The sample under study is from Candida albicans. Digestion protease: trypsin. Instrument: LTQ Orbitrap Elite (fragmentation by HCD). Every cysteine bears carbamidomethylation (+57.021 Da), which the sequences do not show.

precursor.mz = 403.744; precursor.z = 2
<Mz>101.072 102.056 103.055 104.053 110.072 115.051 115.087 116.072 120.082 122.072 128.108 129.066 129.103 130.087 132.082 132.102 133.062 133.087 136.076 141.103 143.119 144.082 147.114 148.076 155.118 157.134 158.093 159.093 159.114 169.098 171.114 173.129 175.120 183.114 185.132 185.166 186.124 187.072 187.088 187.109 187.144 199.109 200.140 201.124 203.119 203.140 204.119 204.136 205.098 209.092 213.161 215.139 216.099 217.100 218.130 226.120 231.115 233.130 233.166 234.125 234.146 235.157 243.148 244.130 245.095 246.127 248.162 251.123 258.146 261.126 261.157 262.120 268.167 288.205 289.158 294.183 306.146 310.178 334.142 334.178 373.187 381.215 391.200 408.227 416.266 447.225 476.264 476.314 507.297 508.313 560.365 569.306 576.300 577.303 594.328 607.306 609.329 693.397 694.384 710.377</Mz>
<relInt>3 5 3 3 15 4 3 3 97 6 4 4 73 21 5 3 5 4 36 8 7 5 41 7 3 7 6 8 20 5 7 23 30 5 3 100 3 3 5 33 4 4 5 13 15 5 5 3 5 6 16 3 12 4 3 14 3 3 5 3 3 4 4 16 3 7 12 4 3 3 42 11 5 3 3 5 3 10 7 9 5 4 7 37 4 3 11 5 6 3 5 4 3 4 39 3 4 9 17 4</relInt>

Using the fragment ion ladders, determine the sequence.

For precursor m/z 403.744 and charge 2+: neutral mass 805.473 Da.

Starting from water plus a proton (19.018), the y series reads from the C-terminus:
y1 147.114: +128.096 = K
y2 261.157: +114.043 = N
y3 408.227: +147.070 = F
y4 507.297: +99.070 = V
y5 594.328: +87.031 = S
y6 693.397: +99.069 = V
Going from the last y ion to the whole peptide (MH+): 113.08 = L/I

The match is LVSVFNK (calculated mass 805.470 Da). These steps cannot tell L from I.

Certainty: 99%
Fragment matches:
imm F 120.08
y1-H2O 129.10
y1-NH3 130.09
y1 147.11
int. VS-CO 159.11
int. VS-H2O 169.10
a2 185.17
int. VS 187.11
b2 213.16
int. FN-CO 234.13
y2-H2O 243.15
y2-NH3 244.13
y2 261.16
int. FN 262.12
y5-NH3^2 289.16
int. SVF 334.18
y3-NH3 391.20
y3 408.23
y4 507.30
y5-NH3 577.30
y5 594.33
y6 693.40